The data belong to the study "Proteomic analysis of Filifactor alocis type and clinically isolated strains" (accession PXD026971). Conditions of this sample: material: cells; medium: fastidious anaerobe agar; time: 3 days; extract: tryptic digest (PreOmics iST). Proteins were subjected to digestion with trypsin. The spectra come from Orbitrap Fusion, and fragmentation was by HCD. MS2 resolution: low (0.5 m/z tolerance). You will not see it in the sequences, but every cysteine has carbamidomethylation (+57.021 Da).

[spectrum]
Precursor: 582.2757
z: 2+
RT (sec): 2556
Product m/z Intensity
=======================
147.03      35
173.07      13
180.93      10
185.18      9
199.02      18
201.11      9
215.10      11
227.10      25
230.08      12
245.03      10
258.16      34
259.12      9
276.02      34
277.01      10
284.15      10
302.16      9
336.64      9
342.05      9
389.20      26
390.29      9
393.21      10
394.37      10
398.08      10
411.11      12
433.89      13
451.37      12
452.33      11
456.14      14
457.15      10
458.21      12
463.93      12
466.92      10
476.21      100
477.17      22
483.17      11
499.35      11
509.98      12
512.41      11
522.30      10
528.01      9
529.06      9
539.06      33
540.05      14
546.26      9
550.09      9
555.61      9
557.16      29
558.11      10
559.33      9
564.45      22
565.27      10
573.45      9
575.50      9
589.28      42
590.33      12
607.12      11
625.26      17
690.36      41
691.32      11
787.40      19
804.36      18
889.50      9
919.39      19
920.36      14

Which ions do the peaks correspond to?
y1 +K at 147.03 | y2 +E at 276.02 | y3 +I at 389.20 | y4 +S at 476.21 | y5 +L at 589.28 | y6 +T at 690.36 | y7 +N at 804.36 | y8 +D at 919.39 | b2 +ED at 245.03 | y4-H2O at 458.21 | y7-NH3 at 787.40 | b3-H2O at 342.05 | b4-H2O at 456.14 | b5-H2O at 557.16 | p-H2O++ at 573.45 | y3 iso1 at 390.29 | y4 iso1 at 477.17 | y5 iso1 at 590.33 | y6 iso1 at 691.32 | y8 iso1 at 920.36

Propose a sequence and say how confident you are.
EDDNTLSIEK [near certain]

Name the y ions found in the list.
y1, y2, y3, y4, y5, y6, y7 and y8.